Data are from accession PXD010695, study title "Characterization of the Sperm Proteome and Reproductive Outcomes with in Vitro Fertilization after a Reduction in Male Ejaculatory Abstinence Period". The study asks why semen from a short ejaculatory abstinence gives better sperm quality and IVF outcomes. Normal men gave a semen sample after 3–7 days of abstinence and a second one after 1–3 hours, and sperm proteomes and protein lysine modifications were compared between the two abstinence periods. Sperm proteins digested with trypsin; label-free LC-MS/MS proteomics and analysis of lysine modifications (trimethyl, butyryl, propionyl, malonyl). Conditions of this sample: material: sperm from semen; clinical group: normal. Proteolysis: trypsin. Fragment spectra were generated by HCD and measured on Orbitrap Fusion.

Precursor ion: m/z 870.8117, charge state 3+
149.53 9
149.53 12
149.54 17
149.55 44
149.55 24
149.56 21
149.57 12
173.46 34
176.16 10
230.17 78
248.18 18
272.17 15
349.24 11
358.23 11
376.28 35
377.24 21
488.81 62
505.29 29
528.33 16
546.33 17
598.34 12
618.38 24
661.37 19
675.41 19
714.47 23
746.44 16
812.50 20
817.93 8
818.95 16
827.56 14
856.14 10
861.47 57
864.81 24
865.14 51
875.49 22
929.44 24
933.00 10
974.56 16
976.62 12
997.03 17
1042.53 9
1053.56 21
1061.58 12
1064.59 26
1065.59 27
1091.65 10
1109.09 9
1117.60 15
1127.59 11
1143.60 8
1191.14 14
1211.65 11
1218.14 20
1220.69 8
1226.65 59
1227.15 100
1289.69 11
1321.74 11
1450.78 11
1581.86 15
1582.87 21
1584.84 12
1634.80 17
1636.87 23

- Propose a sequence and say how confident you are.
  [+229.1629]-FQIQDISVETEDNK[+229.1629]EK[+229.1629]
Conf.: 99%

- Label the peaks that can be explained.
  - y1, 376.28
- y4, 976.62
- y4 2+, 488.81
- y5, 1091.65
- y5 2+, 546.33
- y6, 1220.69
- y7, 1321.74
- y7 2+, 661.37
- y8, 1450.78
- y10, 1636.87
- y10 2+, 818.95
- y11 2+, 875.49
- y12 2+, 933.00
- y13 2+, 997.03
- y15 2+, 1117.60
- b1, 377.24
- b2, 505.29
- b3, 618.38
- b4, 746.44
- b5, 861.47
- b6, 974.56
- b7, 1061.58
- b9, 1289.69
- b12, 1634.80
- b14 2+, 1053.56
- a1, 349.24
- parent-H2O 3+, 864.81
- parent-NH3 3+, 865.14
- whole tag, 230.17

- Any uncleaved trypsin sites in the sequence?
  Missed after K14; count 1.